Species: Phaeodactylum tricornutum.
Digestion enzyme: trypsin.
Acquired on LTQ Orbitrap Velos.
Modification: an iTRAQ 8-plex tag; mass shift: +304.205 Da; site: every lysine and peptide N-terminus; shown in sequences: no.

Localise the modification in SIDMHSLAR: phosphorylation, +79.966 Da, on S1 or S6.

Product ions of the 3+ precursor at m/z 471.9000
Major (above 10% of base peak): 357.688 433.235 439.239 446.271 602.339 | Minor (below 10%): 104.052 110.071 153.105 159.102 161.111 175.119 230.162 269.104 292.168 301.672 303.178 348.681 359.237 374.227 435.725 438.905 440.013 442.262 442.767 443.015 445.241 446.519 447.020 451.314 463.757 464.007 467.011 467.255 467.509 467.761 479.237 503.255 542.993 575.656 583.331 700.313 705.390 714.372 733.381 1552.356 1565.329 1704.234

Assigned site S1: S[+79.9663]IDMHSLAR. Checked against y5^2+ at 292.168, y6^2+ at 357.688 and y4 at 446.271: S1 fits, no fit for S6.

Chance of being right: 99%
Assigned peaks: 175.119 is y1; 359.237 is y3; 446.271 is y4; 583.331 is y5; 292.168 is y5^2+; 714.372 is y6; 357.688 is y6^2+; 700.313 is b3; 348.681 is y6-18^2+; 602.339 is b3-98; 733.381 is b4-98; 435.725 is b5-98^2+; 479.237 is b6-98^2+; 439.239 is prec-98^3+; 269.104 is int MH; 104.052 is imm M; 110.071 is imm H